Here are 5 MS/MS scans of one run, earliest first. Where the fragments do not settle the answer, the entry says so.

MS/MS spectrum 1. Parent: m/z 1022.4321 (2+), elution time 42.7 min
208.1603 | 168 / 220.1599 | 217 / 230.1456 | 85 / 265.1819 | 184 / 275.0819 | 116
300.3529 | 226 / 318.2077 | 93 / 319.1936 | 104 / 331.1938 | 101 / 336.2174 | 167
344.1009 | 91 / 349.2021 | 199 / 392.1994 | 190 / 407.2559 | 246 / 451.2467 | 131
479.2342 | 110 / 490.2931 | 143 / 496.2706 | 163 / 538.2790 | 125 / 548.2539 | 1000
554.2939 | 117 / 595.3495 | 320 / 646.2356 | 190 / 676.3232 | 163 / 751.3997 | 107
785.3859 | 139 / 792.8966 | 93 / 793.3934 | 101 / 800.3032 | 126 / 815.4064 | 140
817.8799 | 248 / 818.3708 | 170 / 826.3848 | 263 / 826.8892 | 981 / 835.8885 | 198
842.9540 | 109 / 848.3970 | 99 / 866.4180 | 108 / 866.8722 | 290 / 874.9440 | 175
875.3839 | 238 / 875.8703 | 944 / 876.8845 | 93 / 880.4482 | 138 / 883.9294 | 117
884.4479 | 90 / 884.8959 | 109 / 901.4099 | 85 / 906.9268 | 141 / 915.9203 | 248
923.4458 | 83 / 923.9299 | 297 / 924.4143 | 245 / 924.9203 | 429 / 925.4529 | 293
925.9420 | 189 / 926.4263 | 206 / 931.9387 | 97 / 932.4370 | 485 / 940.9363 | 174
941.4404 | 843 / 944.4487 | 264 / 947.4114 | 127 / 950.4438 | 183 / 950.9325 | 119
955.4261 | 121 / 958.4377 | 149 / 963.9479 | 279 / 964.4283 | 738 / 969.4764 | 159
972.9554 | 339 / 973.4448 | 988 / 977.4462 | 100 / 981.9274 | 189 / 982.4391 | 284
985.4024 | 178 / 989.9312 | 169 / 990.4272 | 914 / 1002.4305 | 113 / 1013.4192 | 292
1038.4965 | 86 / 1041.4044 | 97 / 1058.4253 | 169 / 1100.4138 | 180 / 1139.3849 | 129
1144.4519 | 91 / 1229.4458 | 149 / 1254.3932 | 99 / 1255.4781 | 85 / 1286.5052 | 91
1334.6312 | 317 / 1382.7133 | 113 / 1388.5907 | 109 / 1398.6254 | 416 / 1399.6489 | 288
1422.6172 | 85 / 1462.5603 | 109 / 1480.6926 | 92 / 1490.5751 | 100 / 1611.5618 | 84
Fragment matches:
y2	208.1603
y3	336.2174
y4	407.2559
y5	554.2939
y8	815.4064
y9	944.4487
y14	1398.6254
b4	392.1994
b5	479.2342
b6	646.2356
b8	800.3032
b10	985.4024
b11	1100.4138
b12	1229.4458
b15	1490.5751
y3-H2O	318.2077
y3-NH3	319.1936
y5-CH4SO	490.2931
y9-CH4SO	880.4482
y9-H2O	926.4263
y14-CH4SO	1334.6312
y19-H3PO4++	915.9203
b6-H3PO4	548.2539
b11-H3PO4	1002.4305
precursor-H3PO4++	973.4448
precursor-CH4SO++	990.4272
precursor-H2O++	1013.4192
Candidates:
1) DGGR[Label:13C(6)]SS[Phospho]PGGQDEGGFM[Oxidation]AQGK[Label:2H(4)] [98%]
PTMs: a heavy SILAC label on R4, phosphorylation on S6, oxidation on M16 and a SILAC label on K20
Theoretical neutral mass: 2042.8398 Da
Bond coverage: 11 of 19
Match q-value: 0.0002
Residues whose order the peaks leave open: D1-R4, P7-G8, G9-Q10, G13-F15, G19-K20

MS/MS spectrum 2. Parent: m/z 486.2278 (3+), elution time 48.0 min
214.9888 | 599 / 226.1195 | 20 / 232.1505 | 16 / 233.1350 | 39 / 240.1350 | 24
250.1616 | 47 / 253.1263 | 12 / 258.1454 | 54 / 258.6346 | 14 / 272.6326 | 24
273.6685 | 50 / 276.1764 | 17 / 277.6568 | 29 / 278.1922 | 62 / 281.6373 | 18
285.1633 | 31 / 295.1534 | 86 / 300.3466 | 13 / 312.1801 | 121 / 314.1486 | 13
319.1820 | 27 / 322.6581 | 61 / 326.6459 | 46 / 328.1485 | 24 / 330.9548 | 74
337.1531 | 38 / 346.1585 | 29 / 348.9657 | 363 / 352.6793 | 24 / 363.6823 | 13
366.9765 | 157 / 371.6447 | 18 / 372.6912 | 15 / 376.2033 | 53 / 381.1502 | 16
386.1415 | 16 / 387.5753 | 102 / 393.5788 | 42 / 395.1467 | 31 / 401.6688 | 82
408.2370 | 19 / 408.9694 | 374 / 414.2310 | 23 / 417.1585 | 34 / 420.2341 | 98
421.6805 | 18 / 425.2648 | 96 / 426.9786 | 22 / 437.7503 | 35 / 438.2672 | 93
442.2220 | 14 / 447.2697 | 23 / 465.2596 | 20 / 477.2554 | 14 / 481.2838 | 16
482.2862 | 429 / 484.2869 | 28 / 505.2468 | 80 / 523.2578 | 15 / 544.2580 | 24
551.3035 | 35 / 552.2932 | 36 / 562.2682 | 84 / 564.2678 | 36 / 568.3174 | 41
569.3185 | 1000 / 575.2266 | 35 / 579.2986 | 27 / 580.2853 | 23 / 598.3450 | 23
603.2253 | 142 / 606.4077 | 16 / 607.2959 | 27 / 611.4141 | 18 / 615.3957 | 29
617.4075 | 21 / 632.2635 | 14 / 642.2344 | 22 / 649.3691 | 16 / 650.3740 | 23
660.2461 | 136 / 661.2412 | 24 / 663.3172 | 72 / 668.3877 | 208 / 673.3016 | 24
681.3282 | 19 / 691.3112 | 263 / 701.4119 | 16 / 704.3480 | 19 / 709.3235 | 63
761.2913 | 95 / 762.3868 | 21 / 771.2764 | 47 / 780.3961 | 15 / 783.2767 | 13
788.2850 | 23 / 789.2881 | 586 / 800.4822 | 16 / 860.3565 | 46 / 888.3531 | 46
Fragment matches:
y2	312.1801
y3	425.2648
y4	482.2862
y5	569.3185
y5++	285.1633
y6	668.3877
b2	250.1616
b3	417.1585
b5	603.2253
b6	660.2461
b7	789.2881
b7++	395.1467
b8	888.3531
y2-NH3	295.1534
y3-NH3	408.2370
y4-NH3	465.2596
y5-H2O	551.3035
y5-NH3	552.2932
y6-H2O	650.3740
y7-NH3	780.3961
b2-H2O	232.1505
b2-NH3	233.1350
b3-H3PO4	319.1820
b4-H3PO4	376.2033
b5-H3PO4	505.2468
b5-H3PO4++	253.1263
b6-H3PO4	562.2682
b6-H2O	642.2344
b6-H3PO4++	281.6373
b7-H3PO4	691.3112
b7-H2O	771.2764
b7-H3PO4++	346.1585
b7-H2O++	386.1415
a5	575.2266
a7	761.2913
a8	860.3565
int(SGL-H2O)	240.1350
int(SGL)	258.1454
Candidates:
1) SR[Label:13C(6)]S[Phospho]GEGEVSGLMR[Label:13C(6)] [98%]
PTMs: a heavy SILAC label on R2, phosphorylation on S3 and a heavy SILAC label on R13
Theoretical neutral mass: 1455.6580 Da
Bond coverage: 9 of 12
Residues whose order the peaks leave open: S1-R2, G4-E5, M12-R13

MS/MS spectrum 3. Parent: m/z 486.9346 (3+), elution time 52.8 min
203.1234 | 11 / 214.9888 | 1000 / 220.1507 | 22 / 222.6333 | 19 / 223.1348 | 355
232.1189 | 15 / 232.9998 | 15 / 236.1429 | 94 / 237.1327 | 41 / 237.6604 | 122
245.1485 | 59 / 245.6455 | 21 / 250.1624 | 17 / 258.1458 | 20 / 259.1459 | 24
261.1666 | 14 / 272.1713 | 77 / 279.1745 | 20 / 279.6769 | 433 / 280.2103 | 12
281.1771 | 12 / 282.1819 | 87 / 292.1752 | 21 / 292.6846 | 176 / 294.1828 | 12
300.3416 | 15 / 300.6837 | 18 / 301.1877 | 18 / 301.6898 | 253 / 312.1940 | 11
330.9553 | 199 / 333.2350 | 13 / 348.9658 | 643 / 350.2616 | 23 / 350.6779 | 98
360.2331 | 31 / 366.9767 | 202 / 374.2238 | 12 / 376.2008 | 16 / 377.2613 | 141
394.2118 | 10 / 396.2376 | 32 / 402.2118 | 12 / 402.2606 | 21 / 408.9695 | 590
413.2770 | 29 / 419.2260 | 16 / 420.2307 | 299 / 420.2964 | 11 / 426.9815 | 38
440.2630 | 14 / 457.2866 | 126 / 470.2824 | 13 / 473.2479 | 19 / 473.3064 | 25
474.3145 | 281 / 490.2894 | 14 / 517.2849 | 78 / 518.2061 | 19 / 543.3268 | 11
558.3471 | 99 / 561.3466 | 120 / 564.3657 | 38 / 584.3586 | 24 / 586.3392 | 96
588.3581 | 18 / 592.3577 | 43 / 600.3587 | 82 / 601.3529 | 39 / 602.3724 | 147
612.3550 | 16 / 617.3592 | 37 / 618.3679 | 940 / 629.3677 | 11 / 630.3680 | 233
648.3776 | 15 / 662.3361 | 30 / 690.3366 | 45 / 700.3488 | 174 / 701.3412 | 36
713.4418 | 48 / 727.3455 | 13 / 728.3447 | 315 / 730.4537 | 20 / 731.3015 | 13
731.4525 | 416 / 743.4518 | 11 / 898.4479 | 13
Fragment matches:
y2	280.2103
y3	377.2613
y4	474.3145
y4++	237.6604
y5	561.3466
y5++	281.1771
y6	618.3679
y7	731.4525
b2	250.1624
b4	518.2061
b6	728.3447
b8	898.4479
y3-NH3	360.2331
y4-NH3	457.2866
y5-H2O++	272.1713
y6-H2O	600.3587
y6-H2O++	300.6837
y7-H2O	713.4418
b4-H3PO4	420.2307
b5-H3PO4	517.2849
b5-H3PO4++	259.1459
b6-H3PO4	630.3680
b7-H3PO4	743.4518
a6	700.3488
int(IGS)	258.1458
int(PPV)	294.1828
Candidates:
1) R[Label:13C(6)]STS[Phospho]PIIGSPPVR[Label:13C(6)] [75%]
2) R[Label:13C(6)]ST[Phospho]SPIIGSPPVR[Label:13C(6)] [20%]
3) R[Label:13C(6)]S[Phospho]TSPIIGSPPVR[Label:13C(6)] [5%]

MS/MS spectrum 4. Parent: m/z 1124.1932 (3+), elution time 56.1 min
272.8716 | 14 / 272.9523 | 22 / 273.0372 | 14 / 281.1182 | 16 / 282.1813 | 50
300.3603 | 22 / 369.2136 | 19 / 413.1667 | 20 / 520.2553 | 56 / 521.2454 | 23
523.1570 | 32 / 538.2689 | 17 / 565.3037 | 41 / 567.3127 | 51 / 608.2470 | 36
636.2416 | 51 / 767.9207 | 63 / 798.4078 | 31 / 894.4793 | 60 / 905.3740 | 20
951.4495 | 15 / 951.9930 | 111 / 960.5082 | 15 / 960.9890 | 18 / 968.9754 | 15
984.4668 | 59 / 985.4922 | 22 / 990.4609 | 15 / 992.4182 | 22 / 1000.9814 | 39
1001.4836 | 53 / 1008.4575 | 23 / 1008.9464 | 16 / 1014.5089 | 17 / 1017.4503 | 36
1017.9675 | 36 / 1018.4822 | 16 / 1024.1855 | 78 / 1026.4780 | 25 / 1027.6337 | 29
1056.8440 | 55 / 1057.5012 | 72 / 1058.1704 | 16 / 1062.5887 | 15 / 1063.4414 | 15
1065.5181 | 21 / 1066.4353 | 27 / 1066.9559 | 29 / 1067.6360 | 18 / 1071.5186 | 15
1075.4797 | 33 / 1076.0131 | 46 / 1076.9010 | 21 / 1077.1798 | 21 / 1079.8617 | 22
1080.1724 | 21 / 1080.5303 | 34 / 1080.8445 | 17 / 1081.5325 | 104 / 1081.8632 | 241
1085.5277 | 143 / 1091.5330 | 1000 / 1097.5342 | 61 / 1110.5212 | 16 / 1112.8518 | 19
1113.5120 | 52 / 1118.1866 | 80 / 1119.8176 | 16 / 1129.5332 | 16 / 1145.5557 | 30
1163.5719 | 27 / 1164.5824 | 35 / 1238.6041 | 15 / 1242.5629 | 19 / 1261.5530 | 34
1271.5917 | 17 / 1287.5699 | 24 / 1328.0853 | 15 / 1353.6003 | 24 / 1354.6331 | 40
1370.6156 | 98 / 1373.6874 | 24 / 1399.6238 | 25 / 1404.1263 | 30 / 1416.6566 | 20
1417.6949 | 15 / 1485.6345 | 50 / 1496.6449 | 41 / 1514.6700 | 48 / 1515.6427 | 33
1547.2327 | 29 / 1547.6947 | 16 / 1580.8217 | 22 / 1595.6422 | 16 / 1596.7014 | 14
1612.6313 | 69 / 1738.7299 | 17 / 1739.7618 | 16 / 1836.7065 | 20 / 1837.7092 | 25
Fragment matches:
y7	798.4078
y9	984.4668
y10	1113.5120
y11	1242.5629
y12	1370.6156
y13	1485.6345
y16	1836.7065
y28+++	1056.8440
b5	565.3037
b9	960.5082
b14++	767.9207
b18++	1000.9814
b20++	1129.5332
b26++	1416.6566
y12-NH3	1353.6003
y16-H3PO4	1738.7299
y25-H3PO4++	1354.6331
b17-H3PO4++	894.4793
b18-H3PO4++	951.9930
b20-H3PO4++	1080.5303
precursor-H3PO4+++	1091.5330
precursor-H2O+++	1118.1866
int(PAL)	282.1813
b18++ M+1	1001.4836
y16 M+1	1837.7092
Candidates:
1) SDSIR[Label:13C(6)]PALNSPVER[Label:13C(6)]PSS[Phospho]DQEEGETSAQTER[Label:13C(6)] [65%]
2) SDSIR[Label:13C(6)]PALNSPVER[Label:13C(6)]PS[Phospho]SDQEEGETSAQTER[Label:13C(6)] [20%]

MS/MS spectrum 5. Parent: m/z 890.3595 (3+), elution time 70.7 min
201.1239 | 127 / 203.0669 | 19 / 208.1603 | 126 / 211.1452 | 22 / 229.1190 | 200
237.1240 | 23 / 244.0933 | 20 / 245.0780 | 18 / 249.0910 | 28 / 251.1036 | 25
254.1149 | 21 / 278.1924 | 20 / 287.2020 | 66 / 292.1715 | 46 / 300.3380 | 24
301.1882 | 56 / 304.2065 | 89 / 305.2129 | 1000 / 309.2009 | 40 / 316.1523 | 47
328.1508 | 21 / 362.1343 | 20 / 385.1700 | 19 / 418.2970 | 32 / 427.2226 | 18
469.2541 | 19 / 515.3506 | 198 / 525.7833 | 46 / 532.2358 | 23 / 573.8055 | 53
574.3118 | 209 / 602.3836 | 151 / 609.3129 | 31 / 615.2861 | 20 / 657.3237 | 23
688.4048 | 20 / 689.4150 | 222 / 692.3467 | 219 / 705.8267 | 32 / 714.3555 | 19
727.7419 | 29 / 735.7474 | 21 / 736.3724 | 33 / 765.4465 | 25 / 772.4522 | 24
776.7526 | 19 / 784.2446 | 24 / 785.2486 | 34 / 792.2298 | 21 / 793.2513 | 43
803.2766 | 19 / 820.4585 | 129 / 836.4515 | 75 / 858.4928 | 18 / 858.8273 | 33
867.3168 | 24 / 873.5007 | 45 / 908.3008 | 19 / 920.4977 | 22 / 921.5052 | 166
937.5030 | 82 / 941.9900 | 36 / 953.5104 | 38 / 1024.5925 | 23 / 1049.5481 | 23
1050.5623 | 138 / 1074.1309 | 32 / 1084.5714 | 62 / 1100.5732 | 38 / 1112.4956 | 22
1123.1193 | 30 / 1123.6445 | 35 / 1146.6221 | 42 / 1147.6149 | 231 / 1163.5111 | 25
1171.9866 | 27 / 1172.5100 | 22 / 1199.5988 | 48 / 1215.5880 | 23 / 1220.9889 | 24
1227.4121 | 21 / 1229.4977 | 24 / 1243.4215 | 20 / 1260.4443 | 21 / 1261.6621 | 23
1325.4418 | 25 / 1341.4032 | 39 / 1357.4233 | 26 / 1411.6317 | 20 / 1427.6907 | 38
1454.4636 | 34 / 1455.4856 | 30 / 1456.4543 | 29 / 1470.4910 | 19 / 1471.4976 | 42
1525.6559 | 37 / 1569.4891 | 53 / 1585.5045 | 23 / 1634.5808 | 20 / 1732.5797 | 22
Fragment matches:
y2	208.1603
y3	305.2129
y4	418.2970
y5	515.3506
y6	602.3836
y7	689.4150
y8	820.4585
y9	921.5052
y10	1084.5714
y11	1199.5988
y21++	1220.9889
b2	229.1190
b3	316.1523
b12	1470.4910
b12++	735.7474
b13	1585.5045
b13++	793.2513
y3-H2O	287.2020
y21-H3PO4++	1171.9866
y22-H3PO4++	1229.4977
b4-H2O	385.1700
b13-H2O++	784.2446
a2	201.1239
int(DS)	203.0669
int(PL)	211.1452
int(EN)	244.0933
int(ED)	245.0780
Candidates:
1) LDSSEM[Oxidation]DHS[Phospho]ENEDYTMSSPLPGK[Label:2H(4)] [75%]
2) LDSSEMDHS[Phospho]ENEDYTM[Oxidation]SSPLPGK[Label:2H(4)] [20%]

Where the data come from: In terms of species, the sample is from Homo sapiens. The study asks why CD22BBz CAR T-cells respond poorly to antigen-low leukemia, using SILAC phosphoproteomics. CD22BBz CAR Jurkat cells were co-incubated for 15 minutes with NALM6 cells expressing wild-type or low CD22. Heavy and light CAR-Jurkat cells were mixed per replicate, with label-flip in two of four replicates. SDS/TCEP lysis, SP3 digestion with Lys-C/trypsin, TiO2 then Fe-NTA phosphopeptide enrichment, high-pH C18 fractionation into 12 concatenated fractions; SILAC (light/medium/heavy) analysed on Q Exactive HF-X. Recorded for this sample: strain: Jurkat (CD22BBz CAR clone) co-incubated with NALM6; material: cells; time: 15 min co-incubation; extract: phosphopeptides (TiO2 and Fe-NTA enrichment); fraction: high pH fraction 11. Peptides were produced with trypsin as the protease. The instrument was Q Exactive HF-X, and the fragmentation method was HCD.